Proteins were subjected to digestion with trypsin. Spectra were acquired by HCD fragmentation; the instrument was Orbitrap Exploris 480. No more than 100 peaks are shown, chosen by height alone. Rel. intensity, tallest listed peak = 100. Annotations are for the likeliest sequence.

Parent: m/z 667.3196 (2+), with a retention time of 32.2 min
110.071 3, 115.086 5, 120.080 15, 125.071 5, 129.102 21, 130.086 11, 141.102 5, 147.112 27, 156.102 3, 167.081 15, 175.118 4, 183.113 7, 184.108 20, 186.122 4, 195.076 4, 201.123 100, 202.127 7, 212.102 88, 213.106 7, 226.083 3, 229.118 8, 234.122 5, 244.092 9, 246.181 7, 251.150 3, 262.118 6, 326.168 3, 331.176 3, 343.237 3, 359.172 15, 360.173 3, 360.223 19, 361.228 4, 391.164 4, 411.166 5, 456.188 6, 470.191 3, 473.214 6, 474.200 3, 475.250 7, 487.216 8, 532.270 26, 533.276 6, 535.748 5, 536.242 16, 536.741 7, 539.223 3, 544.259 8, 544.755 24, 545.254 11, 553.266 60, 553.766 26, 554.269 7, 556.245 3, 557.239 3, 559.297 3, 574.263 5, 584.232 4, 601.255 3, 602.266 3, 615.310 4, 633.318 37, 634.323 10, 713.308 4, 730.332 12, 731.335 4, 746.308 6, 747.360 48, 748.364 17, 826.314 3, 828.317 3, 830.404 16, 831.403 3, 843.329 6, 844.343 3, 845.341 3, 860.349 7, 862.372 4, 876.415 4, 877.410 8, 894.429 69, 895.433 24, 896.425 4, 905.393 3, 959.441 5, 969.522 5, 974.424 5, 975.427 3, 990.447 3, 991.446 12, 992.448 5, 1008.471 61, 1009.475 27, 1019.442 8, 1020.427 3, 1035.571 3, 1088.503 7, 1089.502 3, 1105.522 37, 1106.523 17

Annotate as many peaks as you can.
{"147.11": "y1", "246.18": "y2", "360.22": "y3", "475.25": "y4", "532.27": "y5", "633.32": "y6", "747.36": "y7", "894.43": "y8", "1008.47": "y9", "1105.52": "y10", "553.27": "y10++", "229.12": "b2", "326.17": "b3", "974.42": "b9", "129.10": "y1-H2O", "130.09": "y1-NH3", "615.31": "y6-H2O", "730.33": "y7-NH3", "876.42": "y8-H2O", "877.41": "y8-NH3", "991.45": "y9-NH3", "1088.50": "y10-NH3", "544.26": "y10-H2O++", "544.76": "y10-NH3++", "201.12": "a2", "184.11": "PN-CO internal", "212.10": "PN internal", "234.12": "NF-CO internal", "262.12": "NF internal", "359.17": "PNF internal", "473.21": "PNFN internal", "574.26": "PNFNT internal", "120.08": "F immonium", "202.13": "a2 13C", "213.11": "PN internal 13C", "360.17": "PNF internal 13C", "361.23": "y3 13C", "533.28": "y5 13C", "545.25": "y10-NH3++ 13C", "553.77": "y10++ 13C", "554.27": "y10++ 13C2", "634.32": "y6 13C", "731.34": "y7-NH3 13C", "748.36": "y7 13C", "895.43": "y8 13C", "975.43": "b9 13C", "992.45": "y9-NH3 13C", "1009.48": "y9 13C", "1089.50": "y10-NH3 13C", "1106.52": "y10 13C"}

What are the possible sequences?
DLPNFNTGDNVK 99%

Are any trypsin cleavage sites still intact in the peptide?
Missed cleavages: none.